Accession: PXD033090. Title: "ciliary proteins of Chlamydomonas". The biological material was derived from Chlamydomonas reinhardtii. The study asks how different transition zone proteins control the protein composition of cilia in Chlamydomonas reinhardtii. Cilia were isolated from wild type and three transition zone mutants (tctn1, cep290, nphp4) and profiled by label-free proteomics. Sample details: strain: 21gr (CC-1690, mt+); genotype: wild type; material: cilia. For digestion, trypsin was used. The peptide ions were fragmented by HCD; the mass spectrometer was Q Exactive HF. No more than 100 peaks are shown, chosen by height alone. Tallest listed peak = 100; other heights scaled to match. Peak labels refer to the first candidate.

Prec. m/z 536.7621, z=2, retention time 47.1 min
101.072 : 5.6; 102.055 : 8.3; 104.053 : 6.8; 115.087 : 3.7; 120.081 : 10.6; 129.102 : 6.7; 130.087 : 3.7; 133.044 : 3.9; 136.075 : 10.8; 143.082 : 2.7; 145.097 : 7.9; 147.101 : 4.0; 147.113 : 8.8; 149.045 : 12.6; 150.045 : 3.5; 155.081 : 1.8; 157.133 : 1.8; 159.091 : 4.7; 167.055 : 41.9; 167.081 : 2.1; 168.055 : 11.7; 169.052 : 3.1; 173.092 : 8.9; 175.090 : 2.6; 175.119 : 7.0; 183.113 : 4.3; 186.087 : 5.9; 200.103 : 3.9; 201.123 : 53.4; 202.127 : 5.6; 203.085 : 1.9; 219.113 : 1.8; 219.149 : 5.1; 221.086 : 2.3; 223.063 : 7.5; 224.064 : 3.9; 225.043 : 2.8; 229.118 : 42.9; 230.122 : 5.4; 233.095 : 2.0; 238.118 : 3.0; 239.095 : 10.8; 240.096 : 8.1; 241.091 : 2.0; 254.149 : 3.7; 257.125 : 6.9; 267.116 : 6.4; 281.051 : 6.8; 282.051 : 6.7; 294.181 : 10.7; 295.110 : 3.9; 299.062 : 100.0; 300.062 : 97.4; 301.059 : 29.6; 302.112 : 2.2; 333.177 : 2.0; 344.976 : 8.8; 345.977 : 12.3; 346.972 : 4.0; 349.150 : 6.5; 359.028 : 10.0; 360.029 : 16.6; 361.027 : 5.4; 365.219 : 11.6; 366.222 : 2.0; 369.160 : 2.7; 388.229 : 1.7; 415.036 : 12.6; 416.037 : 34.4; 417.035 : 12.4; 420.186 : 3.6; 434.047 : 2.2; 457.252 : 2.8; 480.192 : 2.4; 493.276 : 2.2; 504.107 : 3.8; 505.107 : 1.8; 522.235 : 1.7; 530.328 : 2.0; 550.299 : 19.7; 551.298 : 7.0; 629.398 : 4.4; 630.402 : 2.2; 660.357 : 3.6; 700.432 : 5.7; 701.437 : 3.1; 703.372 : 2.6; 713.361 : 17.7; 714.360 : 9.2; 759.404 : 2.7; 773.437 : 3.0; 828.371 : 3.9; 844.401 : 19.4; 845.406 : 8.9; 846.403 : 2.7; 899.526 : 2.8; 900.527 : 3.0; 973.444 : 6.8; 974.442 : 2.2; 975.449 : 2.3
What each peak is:
- 147.113: y1
- 294.181: y2
- 365.219: y3
- 493.276: y4
- 550.299: y5
- 713.361: y6
- 844.401: y7
- 973.444: y8
- 229.118: b2
- 129.102: y1-H2O
- 130.087: y1-NH3
- 201.123: a2
- 257.125: int GQA
- 349.150: int YGQ
- 420.186: int YGQA
- 480.192: int MYGQ
- 101.072: imm. Q
- 102.055: imm. E
- 104.053: imm. M
- 120.081: imm. F
- 136.075: imm. Y
- 202.127: a2 isotope
- 230.122: b2 isotope
- 366.222: y3 isotope
- 551.298: y5 isotope
- 714.360: y6 isotope
- 845.406: y7 isotope
- 846.403: y7 2nd isotope
- 974.442: y8 isotope
- 975.449: y8 2nd isotope
First choice: VEMYGQAFK
Est. probability: 99%
Mods: none; Formula: C49H73N11O14S; Calculated mass: 1071.5059 Da; Share of listed intensity explained: 33%; Bond coverage: 8 of 8; Source protein: Outer dynein arm protein 1 (ODA1, A8JF70); Protein positions: 296-304; Organism: Chlamydomonas reinhardtii; Measured neutral mass: 1071.510 Da; Order taken from the database: none